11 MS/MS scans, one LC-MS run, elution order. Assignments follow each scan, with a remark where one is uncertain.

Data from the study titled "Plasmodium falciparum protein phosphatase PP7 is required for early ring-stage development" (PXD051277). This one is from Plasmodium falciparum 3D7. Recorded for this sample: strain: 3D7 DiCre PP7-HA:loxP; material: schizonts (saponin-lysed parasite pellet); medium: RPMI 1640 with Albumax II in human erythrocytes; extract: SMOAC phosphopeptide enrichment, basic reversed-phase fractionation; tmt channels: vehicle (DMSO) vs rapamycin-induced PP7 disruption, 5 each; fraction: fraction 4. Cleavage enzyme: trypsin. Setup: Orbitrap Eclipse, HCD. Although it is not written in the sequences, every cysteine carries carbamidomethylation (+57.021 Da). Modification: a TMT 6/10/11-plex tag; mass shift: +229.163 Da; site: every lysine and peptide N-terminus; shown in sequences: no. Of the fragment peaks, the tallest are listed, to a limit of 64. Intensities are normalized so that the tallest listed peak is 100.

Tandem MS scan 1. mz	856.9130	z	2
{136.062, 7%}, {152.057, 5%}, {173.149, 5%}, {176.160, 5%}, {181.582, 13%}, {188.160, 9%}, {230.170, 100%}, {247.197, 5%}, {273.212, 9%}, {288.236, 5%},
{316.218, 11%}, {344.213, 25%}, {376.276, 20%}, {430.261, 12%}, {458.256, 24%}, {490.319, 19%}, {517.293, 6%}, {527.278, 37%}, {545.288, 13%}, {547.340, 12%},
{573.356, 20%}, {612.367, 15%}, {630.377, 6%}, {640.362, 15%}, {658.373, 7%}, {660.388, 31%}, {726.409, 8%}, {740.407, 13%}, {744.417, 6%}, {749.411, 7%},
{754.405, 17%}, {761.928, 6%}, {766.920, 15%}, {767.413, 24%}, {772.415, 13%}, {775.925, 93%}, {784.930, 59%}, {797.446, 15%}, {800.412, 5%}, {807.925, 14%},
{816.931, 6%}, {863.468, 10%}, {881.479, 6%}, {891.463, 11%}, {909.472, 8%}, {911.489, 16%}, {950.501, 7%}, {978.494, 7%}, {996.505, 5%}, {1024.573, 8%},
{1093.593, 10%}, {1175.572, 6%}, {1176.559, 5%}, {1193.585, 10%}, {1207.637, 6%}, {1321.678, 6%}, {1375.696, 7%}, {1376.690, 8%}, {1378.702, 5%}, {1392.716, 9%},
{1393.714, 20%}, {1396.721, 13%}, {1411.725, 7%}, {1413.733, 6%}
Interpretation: NNSINHS[Phospho]M[Oxidation]NK (high, 99%)
Modified residues: phosphorylation on S7 and oxidation on M8
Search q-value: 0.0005
Taxon: Plasmodium falciparum
Fragment matches: {"230.170": "intact tag", "316.218": "a1", "344.213": "b1", "376.276": "y1", "430.261": "a2", "458.256": "b2", "490.319": "y2", "517.293": "a3", "527.278": "b3-H2O", "545.288": "b3", "573.356": "y3-CH4SO", "630.377": "a4", "640.362": "b4-H2O", "658.373": "b4", "744.417": "a5", "754.405": "b5-H2O", "772.415": "b5", "807.925": "parent-H3PO4++", "881.479": "a6", "891.463": "b6-H2O", "909.472": "b6", "978.494": "b7-H3PO4"}

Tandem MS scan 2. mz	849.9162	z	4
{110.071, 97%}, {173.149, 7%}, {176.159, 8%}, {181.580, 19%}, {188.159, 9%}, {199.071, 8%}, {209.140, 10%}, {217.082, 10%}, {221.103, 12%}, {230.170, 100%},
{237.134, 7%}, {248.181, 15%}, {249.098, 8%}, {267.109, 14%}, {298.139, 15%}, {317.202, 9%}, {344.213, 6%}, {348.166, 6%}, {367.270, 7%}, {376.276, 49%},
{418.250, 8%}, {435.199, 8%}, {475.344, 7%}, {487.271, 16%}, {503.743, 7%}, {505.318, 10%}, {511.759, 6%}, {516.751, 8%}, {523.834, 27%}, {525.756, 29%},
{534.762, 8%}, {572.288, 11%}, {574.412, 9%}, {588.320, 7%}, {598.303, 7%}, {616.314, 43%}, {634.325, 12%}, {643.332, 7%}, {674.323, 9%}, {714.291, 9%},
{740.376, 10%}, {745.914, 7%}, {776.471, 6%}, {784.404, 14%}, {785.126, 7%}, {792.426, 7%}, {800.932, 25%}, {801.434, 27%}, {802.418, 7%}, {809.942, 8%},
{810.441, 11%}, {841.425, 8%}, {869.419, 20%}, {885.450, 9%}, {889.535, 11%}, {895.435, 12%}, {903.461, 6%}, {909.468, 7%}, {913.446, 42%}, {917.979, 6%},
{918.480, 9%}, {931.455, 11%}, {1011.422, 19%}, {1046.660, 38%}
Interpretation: STS[Phospho]EPAEHVESVSEQSNNEPSEKK (fairly high, 95%)
Modified residues: phosphorylation on S3
Taxon: Plasmodium falciparum
Fragment matches: {"110.071": "Imm-H", "199.071": "internal-ES-H2O", "209.140": "internal-HV-CO", "217.082": "internal-ES", "230.170": "intact tag", "237.134": "internal-HV", "249.098": "internal-EH-H2O", "267.109": "internal-EH", "298.139": "internal-EPA", "317.202": "b1", "367.270": "y2++", "376.276": "y1", "418.250": "b2", "435.199": "internal-PAEH", "487.271": "b3-H3PO4", "523.834": "y5++", "525.756": "b8-H3PO4++", "616.314": "b4-H3PO4", "714.291": "b4", "745.914": "y9++", "784.404": "b6-H3PO4", "800.932": "y10-H2O++", "801.434": "y10-NH3++", "809.942": "y10++", "810.441": "y10++ isotope", "909.468": "y12-NH3++", "913.446": "b7-H3PO4", "917.979": "y12++", "918.480": "y12++ isotope", "1011.422": "b7", "1046.660": "y5"}

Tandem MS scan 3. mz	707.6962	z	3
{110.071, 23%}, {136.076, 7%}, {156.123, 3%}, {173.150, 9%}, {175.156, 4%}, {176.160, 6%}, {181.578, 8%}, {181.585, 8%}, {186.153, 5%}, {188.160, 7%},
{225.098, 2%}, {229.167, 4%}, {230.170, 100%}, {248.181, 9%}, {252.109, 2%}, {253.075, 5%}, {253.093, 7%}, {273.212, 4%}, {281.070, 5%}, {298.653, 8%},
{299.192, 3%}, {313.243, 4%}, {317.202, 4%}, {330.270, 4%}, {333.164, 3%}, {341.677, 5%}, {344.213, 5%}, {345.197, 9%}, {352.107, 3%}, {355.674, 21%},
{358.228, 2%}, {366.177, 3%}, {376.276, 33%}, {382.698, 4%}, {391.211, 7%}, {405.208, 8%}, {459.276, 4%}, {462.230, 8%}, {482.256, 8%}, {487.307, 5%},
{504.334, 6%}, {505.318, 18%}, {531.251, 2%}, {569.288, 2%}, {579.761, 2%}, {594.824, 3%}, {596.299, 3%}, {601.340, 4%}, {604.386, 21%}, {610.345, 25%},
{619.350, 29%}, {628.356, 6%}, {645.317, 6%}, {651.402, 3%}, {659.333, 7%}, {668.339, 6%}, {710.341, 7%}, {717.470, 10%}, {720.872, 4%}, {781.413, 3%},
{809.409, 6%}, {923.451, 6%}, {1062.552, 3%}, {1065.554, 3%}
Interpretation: DHNNVNSS[Phospho]NLIVEK (low, 55%); alternatively DHNNVNS[Phospho]SNLIVEK (low, 40%)
Taxon: Plasmodium falciparum
Fragment matches (top candidate): {"110.071": "Imm-H", "230.170": "intact tag", "298.653": "b3++", "317.202": "a1", "345.197": "b1", "355.674": "b4++", "376.276": "y1", "405.208": "b5++", "462.230": "b6++", "482.256": "b2", "487.307": "y2-H2O", "505.318": "y2", "596.299": "b3", "604.386": "y3", "710.341": "b4", "717.470": "y4", "781.413": "a5", "809.409": "b5", "923.451": "b6"}

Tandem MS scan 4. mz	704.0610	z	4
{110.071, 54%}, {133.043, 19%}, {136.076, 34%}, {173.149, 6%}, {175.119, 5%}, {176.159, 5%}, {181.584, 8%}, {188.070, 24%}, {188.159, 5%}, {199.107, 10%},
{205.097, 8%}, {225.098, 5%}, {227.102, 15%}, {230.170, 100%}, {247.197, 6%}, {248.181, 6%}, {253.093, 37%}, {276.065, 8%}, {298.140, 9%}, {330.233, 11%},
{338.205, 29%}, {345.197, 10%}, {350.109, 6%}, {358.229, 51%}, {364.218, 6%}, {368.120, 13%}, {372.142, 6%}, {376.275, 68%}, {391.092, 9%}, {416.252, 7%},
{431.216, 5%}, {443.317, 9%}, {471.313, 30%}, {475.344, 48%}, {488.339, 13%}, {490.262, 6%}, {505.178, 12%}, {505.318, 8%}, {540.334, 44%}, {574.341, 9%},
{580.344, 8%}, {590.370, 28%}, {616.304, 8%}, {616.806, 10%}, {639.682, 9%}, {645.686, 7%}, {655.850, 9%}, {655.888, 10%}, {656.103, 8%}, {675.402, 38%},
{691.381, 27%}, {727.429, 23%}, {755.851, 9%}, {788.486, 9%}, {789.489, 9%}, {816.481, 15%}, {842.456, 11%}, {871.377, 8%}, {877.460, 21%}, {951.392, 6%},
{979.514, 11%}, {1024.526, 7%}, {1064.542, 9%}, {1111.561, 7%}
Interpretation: QIS[Phospho]YLCDDYDHDHDHDVK (high, 98%)
Modified residues: phosphorylation on S3
Taxon: Plasmodium falciparum
Fragment matches: {"110.071": "Imm-H", "133.043": "Imm-C(cam)", "136.076": "Imm-Y", "225.098": "internal-DH-CO", "230.170": "intact tag", "253.093": "internal-DH", "276.065": "internal-CD", "330.233": "a1", "358.229": "b1", "364.218": "y4++", "368.120": "internal-DHD", "376.275": "y1", "391.092": "internal-CDD", "443.317": "a2", "471.313": "b2", "475.344": "y2", "490.262": "y6++", "505.178": "internal-DHDH", "540.334": "b3-H3PO4", "590.370": "y3", "616.304": "y8++", "616.806": "y8++ isotope", "727.429": "y4", "816.481": "b5-H3PO4", "842.456": "y5", "979.514": "y6"}

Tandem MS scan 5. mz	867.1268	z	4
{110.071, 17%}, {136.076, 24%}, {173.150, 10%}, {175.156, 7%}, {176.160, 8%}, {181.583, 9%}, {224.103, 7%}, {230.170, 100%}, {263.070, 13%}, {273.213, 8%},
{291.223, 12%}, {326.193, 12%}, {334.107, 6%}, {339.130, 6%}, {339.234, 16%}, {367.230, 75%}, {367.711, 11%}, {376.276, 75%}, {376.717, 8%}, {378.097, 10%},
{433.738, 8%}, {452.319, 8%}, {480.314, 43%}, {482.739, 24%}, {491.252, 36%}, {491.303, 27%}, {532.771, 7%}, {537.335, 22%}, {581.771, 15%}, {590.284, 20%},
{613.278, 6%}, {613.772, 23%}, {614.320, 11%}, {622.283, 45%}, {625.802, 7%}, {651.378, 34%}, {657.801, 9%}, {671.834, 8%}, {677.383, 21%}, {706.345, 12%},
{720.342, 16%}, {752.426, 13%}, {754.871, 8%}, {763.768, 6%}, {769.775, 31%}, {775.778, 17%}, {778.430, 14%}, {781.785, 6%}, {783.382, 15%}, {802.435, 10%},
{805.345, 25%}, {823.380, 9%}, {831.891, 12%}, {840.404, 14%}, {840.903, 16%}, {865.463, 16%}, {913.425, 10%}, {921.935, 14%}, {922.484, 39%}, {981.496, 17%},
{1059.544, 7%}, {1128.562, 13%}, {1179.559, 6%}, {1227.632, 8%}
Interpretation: HIGNTNDM[Oxidation]DAIYNGPS[Phospho]DVS[Phospho]HGSTWDK (medium, 75%); alternatively HIGNTNDM[Oxidation]DAIY[Phospho]NGPSDVS[Phospho]HGSTWDK (very low, 25%)
Taxon: Plasmodium falciparum
Fragment matches (top candidate): {"110.071": "Imm-H", "136.076": "Imm-Y", "230.170": "intact tag", "263.070": "internal-DM[Oxidation]", "326.193": "b4++", "334.107": "internal-M[Oxidation]DA", "339.234": "a1", "367.230": "b1", "367.711": "b5-H2O++", "376.276": "y1", "376.717": "b5++", "378.097": "internal-DM[Oxidation]D", "433.738": "b6++", "452.319": "a2", "480.314": "b2", "482.739": "b7-NH3++", "491.252": "b7++", "491.303": "y2", "537.335": "b3", "613.278": "b9-H2O++", "613.772": "y8++", "614.320": "y9-H3PO4++", "622.283": "b9++", "651.378": "b4", "657.801": "b10++", "671.834": "y10-H3PO4++", "677.383": "y3", "752.426": "b5", "778.430": "y4", "865.463": "y5", "922.484": "y6", "981.496": "b7", "1059.544": "y7", "1128.562": "y8-H3PO4", "1179.559": "b9-CH4SO", "1227.632": "y9-H3PO4"}

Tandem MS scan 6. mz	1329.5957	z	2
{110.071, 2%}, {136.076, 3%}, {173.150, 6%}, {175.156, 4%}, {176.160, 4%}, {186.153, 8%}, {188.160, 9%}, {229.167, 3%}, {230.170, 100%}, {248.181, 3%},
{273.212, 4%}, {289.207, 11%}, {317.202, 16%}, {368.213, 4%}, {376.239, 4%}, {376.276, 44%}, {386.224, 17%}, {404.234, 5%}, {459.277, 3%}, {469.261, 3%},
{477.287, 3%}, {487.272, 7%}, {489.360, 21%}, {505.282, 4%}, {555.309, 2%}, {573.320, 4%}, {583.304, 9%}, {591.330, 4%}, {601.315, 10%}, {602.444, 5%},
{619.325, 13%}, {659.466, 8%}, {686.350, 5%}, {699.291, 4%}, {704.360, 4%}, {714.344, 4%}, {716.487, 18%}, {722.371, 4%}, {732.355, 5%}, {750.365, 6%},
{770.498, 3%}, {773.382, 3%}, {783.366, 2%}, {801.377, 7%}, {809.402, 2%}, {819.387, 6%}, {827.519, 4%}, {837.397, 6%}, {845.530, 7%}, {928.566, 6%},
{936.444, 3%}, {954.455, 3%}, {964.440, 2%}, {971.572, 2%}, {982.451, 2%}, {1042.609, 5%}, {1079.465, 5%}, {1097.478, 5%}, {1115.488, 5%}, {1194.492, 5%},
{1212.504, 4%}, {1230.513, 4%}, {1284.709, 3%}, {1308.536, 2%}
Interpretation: SSTNMS[Phospho]YDDNQNM[Oxidation]EGGLLK (high, 98%)
Modified residues: phosphorylation on S6 and oxidation on M13
Taxon: Plasmodium falciparum
Fragment matches: {"136.076": "Imm-Y", "230.170": "intact tag", "289.207": "a1", "317.202": "b1", "376.239": "a2", "376.276": "y1", "386.224": "b2-H2O", "404.234": "b2", "477.287": "a3", "487.272": "b3-H2O", "489.360": "y2", "505.282": "b3", "591.330": "a4", "601.315": "b4-H2O", "602.444": "y3", "619.325": "b4", "659.466": "y4", "716.487": "y5", "722.371": "a5", "732.355": "b5-H2O", "750.365": "b5", "819.387": "b6-H3PO4", "827.519": "y6-H2O", "845.530": "y6", "928.566": "y7-CH4SO", "982.451": "b7-H3PO4", "1042.609": "y8-CH4SO", "1097.478": "b8-H3PO4", "1212.504": "b9-H3PO4", "1284.709": "y10-CH4SO"}

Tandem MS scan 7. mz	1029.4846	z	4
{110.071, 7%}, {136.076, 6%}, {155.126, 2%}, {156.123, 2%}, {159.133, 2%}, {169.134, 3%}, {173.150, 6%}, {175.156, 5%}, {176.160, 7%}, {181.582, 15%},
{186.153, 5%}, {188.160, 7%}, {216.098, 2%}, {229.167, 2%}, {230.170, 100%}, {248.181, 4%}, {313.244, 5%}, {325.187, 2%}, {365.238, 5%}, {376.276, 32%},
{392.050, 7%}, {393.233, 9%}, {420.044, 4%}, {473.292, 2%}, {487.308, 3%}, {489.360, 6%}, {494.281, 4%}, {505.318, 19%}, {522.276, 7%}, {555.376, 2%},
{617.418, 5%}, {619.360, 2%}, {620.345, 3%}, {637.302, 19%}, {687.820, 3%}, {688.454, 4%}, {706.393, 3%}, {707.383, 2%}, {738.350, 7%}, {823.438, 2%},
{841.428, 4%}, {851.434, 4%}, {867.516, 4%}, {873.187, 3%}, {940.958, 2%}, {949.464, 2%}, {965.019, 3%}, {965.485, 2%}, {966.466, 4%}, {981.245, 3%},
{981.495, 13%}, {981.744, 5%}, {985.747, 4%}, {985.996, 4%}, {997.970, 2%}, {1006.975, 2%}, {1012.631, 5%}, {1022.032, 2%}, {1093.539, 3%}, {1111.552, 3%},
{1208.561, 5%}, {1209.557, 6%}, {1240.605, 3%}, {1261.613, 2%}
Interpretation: YEDTINQDKDT[Phospho]DDIS[Phospho]FKEFEQSNEK (fairly high, 85%); alternatively YEDTINQDKDTDDIS[Phospho]FKEFEQS[Phospho]NEK (very low, 10%); alternatively YEDTINQDKDT[Phospho]DDISFKEFEQS[Phospho]NEK (very low, 5%)
Modified residues: phosphorylation on T11 and phosphorylation on S15
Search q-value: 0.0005
Taxon: Plasmodium falciparum
Fragment matches (top candidate): {"136.076": "Imm-Y", "230.170": "intact tag", "365.238": "a1", "376.276": "y1", "393.233": "b1", "487.308": "y2-H2O", "494.281": "a2", "505.318": "y2", "522.276": "b2", "619.360": "y3", "637.302": "b3", "706.393": "y4", "738.350": "b4", "823.438": "a5", "851.434": "b5", "965.485": "b6", "1093.539": "b7", "1208.561": "b8", "1209.557": "b8 isotope"}

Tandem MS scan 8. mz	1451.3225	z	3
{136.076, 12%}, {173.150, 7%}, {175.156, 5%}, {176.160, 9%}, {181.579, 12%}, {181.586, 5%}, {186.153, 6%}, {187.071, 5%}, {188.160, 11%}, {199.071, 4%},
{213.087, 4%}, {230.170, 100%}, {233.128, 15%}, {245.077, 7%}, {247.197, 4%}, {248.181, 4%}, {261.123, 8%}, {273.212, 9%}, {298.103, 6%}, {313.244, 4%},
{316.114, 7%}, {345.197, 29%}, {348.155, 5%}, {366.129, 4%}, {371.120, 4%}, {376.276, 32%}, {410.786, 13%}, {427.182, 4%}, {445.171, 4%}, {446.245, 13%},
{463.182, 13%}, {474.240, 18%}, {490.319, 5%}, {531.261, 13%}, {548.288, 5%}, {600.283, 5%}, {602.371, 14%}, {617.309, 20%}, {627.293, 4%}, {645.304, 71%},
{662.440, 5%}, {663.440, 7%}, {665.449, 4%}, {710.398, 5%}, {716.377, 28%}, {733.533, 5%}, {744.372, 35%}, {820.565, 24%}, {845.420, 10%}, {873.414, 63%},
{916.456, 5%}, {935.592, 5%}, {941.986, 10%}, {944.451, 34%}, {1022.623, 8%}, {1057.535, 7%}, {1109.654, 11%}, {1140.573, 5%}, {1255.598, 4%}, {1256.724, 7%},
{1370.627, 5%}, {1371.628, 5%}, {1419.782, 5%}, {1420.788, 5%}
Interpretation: DEGNVEALT[Phospho]DDGEEGSIDEADPYSDYFSSDSKK (medium, 65%); alternatively DEGNVEALTDDGEEGSIDEADPYS[Phospho]DYFSSDSKK (very low, 10%); alternatively DEGNVEALTDDGEEGS[Phospho]IDEADPYSDYFSSDSKK (very low, 10%); alternatively DEGNVEALTDDGEEGS[Phospho]INEADPYSDYFSSDSKK with an M+1 precursor (very low, 5%)
Taxon: Plasmodium falciparum
Fragment matches (top candidate): {"136.076": "Imm-Y", "187.071": "internal-EG", "213.087": "internal-DP", "230.170": "intact tag", "233.128": "internal-PY-CO", "245.077": "internal-DE", "261.123": "internal-PY", "298.103": "internal-GEE-H2O", "316.114": "internal-GEE", "345.197": "b1", "348.155": "internal-PYS", "366.129": "internal-YSD", "376.276": "y1", "410.786": "y3++", "446.245": "a2", "463.182": "internal-DPYS", "474.240": "b2", "531.261": "b3", "617.309": "a4", "627.293": "b4-H2O", "645.304": "b4", "710.398": "y8++", "716.377": "a5", "733.533": "y2", "744.372": "b5", "820.565": "y3", "845.420": "a6", "873.414": "b6", "916.456": "a7", "935.592": "y4", "944.451": "b7", "1022.623": "y5", "1057.535": "b8", "1109.654": "y6", "1140.573": "b9-H3PO4", "1255.598": "b10-H3PO4", "1256.724": "y7", "1370.627": "b11-H3PO4", "1371.628": "b11-H3PO4 isotope", "1419.782": "y8", "1420.788": "y8 isotope"}

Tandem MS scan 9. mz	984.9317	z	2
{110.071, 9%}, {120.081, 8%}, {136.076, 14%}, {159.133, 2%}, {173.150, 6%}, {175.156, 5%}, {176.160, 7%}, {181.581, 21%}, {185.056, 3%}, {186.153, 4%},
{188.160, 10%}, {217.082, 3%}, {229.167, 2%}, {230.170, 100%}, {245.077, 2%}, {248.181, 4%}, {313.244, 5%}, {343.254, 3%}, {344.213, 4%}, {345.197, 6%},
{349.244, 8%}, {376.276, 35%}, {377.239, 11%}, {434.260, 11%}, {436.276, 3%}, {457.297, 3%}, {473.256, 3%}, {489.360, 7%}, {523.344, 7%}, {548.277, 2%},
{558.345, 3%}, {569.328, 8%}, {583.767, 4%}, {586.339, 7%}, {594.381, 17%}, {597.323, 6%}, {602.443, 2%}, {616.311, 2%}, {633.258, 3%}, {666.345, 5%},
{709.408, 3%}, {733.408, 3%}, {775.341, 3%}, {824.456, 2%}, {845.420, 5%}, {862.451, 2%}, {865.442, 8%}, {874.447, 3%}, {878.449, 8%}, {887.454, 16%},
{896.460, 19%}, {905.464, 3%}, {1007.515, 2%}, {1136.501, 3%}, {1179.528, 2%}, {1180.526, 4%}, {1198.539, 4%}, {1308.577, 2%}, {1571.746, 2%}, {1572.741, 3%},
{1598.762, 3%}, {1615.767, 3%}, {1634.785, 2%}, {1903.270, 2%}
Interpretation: FGYS[Phospho]TS[Phospho]NNDAFK (low, 50%); alternatively FGYS[Phospho]T[Phospho]SNNDAFK (very low, 35%); alternatively FGYST[Phospho]S[Phospho]NNDAFK (very low, 10%)
Taxon: Plasmodium falciparum
Fragment matches (top candidate): {"120.081": "Imm-F", "136.076": "Imm-Y", "230.170": "intact tag", "349.244": "a1", "376.276": "y1", "377.239": "b1", "434.260": "b2", "523.344": "y2", "569.328": "a3", "594.381": "y3", "597.323": "b3", "666.345": "b4-H3PO4", "709.408": "y4"}

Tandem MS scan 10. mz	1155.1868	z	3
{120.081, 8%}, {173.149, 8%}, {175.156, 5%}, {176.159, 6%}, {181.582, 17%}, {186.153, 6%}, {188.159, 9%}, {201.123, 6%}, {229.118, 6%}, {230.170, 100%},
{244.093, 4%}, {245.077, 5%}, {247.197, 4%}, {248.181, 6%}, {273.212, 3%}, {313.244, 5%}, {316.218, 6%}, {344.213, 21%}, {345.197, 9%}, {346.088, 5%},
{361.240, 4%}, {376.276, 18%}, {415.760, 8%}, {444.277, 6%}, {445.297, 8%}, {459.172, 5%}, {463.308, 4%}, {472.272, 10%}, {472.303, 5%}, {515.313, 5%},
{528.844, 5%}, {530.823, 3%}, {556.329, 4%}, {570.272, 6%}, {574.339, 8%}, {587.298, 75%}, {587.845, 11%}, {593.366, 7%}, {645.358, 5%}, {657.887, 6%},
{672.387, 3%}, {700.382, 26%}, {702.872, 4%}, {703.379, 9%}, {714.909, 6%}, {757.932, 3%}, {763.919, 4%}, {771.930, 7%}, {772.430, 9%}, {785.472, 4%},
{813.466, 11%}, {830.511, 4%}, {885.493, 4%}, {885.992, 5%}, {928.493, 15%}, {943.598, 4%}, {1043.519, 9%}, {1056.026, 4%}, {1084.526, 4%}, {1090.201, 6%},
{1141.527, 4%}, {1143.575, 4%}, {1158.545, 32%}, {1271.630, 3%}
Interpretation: KNELLEENNLNINDS[Phospho]NES[Phospho]INGEVED (fairly high, 90%)
Modified residues: phosphorylation on S15 and phosphorylation on S18
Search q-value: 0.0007
Taxon: Plasmodium falciparum
Fragment matches: {"230.170": "intact tag", "245.077": "y2-H2O", "415.760": "b3++", "472.303": "b4++", "528.844": "b5++", "593.366": "b6++", "657.887": "b7++", "714.909": "b8++", "771.930": "b9++", "772.430": "b9++ isotope", "830.511": "b3", "885.493": "b11++", "885.992": "b11++ isotope", "943.598": "b4"}

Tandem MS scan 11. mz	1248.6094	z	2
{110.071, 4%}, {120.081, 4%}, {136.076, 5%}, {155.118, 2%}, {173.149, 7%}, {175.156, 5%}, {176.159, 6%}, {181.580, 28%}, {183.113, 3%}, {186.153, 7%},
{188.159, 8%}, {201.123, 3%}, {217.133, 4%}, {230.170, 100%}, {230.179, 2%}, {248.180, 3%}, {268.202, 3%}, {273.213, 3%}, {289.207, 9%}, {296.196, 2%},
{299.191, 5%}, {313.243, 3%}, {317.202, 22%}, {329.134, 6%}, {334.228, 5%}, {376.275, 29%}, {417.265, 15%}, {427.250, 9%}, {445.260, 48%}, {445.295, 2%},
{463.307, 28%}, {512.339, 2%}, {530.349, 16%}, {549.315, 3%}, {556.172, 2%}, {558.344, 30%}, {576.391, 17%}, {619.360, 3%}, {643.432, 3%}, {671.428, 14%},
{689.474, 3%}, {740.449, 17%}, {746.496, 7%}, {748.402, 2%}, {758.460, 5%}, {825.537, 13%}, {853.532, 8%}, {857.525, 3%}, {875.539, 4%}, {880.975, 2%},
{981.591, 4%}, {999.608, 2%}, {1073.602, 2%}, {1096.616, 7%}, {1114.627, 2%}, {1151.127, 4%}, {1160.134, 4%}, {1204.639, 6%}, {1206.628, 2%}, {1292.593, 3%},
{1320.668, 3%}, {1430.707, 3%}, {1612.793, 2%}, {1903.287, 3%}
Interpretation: SQLLS[Phospho]IQDMS[Phospho]EEGLLSK (high, 99%)
Modified residues: phosphorylation on S5 and phosphorylation on S10
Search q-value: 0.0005
Fragment matches: {"183.113": "internal-LS-H2O", "201.123": "internal-LS", "230.170": "intact tag", "289.207": "a1", "317.202": "b1", "376.275": "y1", "417.265": "a2", "427.250": "b2-H2O", "445.260": "b2", "445.295": "y2-H2O", "463.307": "y2", "530.349": "a3", "558.344": "b3", "576.391": "y3", "643.432": "a4", "671.428": "b4", "689.474": "y4", "740.449": "b5-H3PO4", "746.496": "y5", "853.532": "b6-H3PO4", "857.525": "y6-H2O", "875.539": "y6", "981.591": "b7-H3PO4", "1073.602": "y8-H3PO4", "1096.616": "b8-H3PO4", "1204.639": "y9-H3PO4"}